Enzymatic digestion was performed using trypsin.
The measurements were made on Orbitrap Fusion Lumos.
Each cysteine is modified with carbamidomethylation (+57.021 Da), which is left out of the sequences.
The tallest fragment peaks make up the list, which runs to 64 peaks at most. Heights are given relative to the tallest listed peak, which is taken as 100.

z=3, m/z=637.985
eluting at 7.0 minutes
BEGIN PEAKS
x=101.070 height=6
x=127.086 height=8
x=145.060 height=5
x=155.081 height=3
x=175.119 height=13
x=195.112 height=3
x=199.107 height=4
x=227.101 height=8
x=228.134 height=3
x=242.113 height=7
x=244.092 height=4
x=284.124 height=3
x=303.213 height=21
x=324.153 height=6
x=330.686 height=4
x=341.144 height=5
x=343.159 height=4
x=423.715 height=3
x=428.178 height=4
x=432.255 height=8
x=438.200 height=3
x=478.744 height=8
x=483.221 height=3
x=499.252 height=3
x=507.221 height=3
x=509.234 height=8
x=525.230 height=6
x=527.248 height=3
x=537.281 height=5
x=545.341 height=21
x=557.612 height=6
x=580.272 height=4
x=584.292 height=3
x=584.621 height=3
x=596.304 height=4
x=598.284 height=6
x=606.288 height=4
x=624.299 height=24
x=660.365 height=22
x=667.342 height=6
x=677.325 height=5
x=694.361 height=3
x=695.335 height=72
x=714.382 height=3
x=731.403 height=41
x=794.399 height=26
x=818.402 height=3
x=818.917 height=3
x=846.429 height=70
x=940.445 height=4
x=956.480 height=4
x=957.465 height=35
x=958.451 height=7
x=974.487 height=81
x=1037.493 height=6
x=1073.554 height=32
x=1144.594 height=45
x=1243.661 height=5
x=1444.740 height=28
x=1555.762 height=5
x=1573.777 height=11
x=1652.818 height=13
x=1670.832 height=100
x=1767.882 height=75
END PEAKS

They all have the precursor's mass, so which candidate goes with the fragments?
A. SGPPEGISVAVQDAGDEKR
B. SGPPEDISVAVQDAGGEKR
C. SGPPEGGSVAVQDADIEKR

SGPPEGGSVAVQDADIEKR (C). Count of matched b and y ions: 11 for A, 9 for B and 22 for C.

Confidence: very strong, 99%
What each peak is: 101.070 immonium Q, 127.086 GP-CO internal, 145.060 b2, 155.081 GP internal, 175.119 y1, 195.112 PP internal, 199.107 PE-CO internal, 227.101 PE internal, 228.134 VQ internal, 242.113 b3, 244.092 QD internal, 284.124 PEG internal, 303.213 y2, 324.153 PPE internal, 330.686 y5^2, 341.144 PEGG internal, 343.159 VQD internal, 423.715 y7^2, 428.178 PEGGS internal, 432.255 y3, 438.200 PPEGG internal, 478.744 y8-H2O^2, 507.221 b6-H2O, 525.230 b6, 527.248 PEGGSV internal, 537.281 y9^2, 545.341 y4, 557.612 y16^3, 660.365 y5, 694.361 y13^2, 714.382 y6-NH3, 731.403 y6, 846.429 y7, 956.480 y8-H2O, 957.465 y8-NH3, 974.487 y8, 1073.554 y9, 1144.594 y10, 1243.661 y11, 1444.740 y14, 1555.762 y15-H2O, 1573.777 y15, 1652.818 y16-H2O, 1670.832 y16, 1767.882 y17